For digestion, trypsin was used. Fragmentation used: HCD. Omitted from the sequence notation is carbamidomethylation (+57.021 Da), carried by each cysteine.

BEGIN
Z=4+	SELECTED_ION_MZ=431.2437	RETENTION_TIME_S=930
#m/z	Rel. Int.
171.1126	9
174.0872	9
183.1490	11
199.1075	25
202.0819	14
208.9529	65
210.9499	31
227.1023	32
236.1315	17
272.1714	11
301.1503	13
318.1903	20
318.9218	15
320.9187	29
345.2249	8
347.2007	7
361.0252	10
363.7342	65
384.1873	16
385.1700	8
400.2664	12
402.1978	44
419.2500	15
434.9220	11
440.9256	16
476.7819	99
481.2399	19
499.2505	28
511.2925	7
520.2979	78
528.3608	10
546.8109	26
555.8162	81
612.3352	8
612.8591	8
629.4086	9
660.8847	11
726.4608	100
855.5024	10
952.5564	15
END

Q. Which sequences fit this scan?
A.
1) NSVTPLASPEPTKKPR (99%)

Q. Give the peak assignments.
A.
ion	m/z
int. TP-CO	171.1126
a2	174.0872
int. TP	199.1075
b2	202.0819
int. PE	227.1023
y2	272.1714
b3	301.1503
y8^3	318.1903
y9^3	347.2007
y6^2	363.7342
b4-H2O	384.1873
b4-NH3	385.1700
y3	400.2664
b4	402.1978
y7-H2O^2	419.2500
y12^3	440.9256
y8^2	476.7819
b5-H2O	481.2399
b5	499.2505
y9-H2O^2	511.2925
y9^2	520.2979
y4	528.3608
y10-H2O^2	546.8109
y10^2	555.8162
b6	612.3352
y5	629.4086
y12^2	660.8847
y6	726.4608
y7	855.5024
y8	952.5564

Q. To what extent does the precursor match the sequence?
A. m/z calculated: 431.2441. Resulting error: -0.9 ppm.

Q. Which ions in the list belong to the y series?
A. y2, y3, y4, y5, y6, y7, y8, y9, y10 and y12.